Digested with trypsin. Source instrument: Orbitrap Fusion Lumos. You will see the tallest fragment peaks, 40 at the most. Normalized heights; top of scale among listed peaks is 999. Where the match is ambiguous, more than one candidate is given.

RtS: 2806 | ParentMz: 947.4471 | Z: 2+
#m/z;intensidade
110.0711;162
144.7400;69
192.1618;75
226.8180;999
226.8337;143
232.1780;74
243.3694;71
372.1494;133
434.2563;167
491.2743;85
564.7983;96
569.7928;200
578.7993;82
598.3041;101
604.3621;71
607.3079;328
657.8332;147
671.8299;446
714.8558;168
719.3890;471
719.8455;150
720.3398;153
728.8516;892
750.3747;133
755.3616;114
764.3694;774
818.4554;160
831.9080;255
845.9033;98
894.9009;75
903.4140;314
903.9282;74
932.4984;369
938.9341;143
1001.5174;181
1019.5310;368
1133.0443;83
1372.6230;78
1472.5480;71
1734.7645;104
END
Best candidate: (tmtpro)-EGLDVNSHGENAYNA 99%
Chemical formula: C73[13C]7H121N21[15N]2O30 | Explained intensity: 65% | Bonds covered: 13 of 14 | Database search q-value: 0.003 | Precursor neutral mass: 1892.880 Da | Residues whose order the peaks leave open: N14-A15
Ion assignments: b11++ at 728.8516, b12++ at 764.3694, b4 at 719.3890, b10++ at 671.8299, b6 at 932.4984, b7 at 1019.5310, b9++ at 607.3079, b8-H2O++ at 569.7928, b7-H2O at 1001.5174, b1 at 434.2563, immonium H at 110.0711, b5 at 818.4554, b11-NH3++ at 720.3398, b11-H2O++ at 719.8455, p-NH3++ at 938.9341, int(GENA) at 372.1494, b12-H2O++ at 755.3616, b9-H2O++ at 598.3041, b13++ at 845.9033, b2 at 491.2743, b8++ at 578.7993, b3 at 604.3621